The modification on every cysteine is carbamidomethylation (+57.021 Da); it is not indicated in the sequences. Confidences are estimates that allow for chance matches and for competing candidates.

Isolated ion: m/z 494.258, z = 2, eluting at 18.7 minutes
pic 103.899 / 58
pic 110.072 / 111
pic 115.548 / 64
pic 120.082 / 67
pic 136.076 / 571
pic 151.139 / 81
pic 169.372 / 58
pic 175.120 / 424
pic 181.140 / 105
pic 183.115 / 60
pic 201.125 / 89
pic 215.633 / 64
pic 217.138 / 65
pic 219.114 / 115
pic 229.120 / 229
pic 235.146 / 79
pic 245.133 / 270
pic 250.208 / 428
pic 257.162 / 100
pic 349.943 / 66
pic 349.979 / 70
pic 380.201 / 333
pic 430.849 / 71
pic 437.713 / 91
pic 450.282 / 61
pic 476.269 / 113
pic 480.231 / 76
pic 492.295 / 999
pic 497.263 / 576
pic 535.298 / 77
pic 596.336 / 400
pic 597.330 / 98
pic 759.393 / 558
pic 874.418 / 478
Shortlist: {"LDYVNHAR": "99%"}
Chemical formula: C43H66N14O13 | Calculated mass: 986.4934 Da | Share of listed intensity explained: 55% | Cleavages seen: 5 of 7 | Protein match: Snurportin-1 (SNUPN, O95149) | Residues: 56-63 | Species: Homo sapiens | Measured neutral mass: 986.501 Da | Order taken from the database: N5-A7
Marked peaks:
110.072  imm H
136.076  imm Y
175.120  y(1)
201.125  a(2)
229.120  b(2)
380.201  y(6)++
437.713  y(7)++
480.231  y(4)-NH3
497.263  y(4)
596.336  y(5)
759.393  y(6)
874.418  y(7)

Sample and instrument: organism=Homo sapiens. Sample details: extract: whole proteome; method: triplex SILAC (light/medium/heavy), basic reversed-phase fractionation, Q Exactive; silac mix: light DMSO, medium lenalidomide 1 uM, heavy lenalidomide 10 uM; fraction: 17. The peptides come from proteins digested with trypsin. Fragmentation mode: HCD.